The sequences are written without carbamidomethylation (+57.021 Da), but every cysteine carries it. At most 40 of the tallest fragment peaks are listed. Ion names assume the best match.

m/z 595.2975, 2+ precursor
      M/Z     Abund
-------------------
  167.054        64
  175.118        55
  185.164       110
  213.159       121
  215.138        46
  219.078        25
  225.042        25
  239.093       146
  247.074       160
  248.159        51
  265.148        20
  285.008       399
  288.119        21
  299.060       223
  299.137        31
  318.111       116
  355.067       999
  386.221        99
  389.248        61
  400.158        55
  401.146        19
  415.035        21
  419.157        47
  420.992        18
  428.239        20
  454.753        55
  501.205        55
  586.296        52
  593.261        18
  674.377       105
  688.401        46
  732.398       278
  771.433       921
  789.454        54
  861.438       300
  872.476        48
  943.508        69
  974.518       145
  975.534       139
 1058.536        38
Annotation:
175.118	y(1)
389.248	y(3)
674.377	y(6)
771.433	y(7)
386.221	y(7)++
872.476	y(8)
943.508	y(9)
1058.536	y(10)
247.074	b(2)
318.111	b(3)
419.157	b(4)
428.239	y(8)-NH3++
401.146	b(4)-H2O
219.078	a(2)
586.296	prec-H2O++
288.119	int(DAT)
Possible identities:
1. MDATPGIDLTR (prob. 99%)
PTMs: none | Mass error: -0.4 ppm | Share of listed intensity explained: 35% | Backbone bonds with an ion: 7 of 10 | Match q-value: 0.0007 | Source protein: Keratin, type I cytoskeletal 13 (KRT13, P13646) | Location: 262-272 | Taxon: Homo sapiens | Observed mass: 1188.580 Da

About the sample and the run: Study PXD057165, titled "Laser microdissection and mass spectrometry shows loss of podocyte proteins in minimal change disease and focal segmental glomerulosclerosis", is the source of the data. Source species: Homo sapiens. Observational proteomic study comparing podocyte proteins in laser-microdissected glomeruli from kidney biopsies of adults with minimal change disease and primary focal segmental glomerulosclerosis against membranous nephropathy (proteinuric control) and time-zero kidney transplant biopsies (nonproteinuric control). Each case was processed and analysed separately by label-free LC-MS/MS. Conditions of this sample: material: kidney glomeruli (laser-microdissected, FFPE biopsy); clinical group: membranous nephropathy. Enzymatic digestion was performed using trypsin. Run on Q Exactive.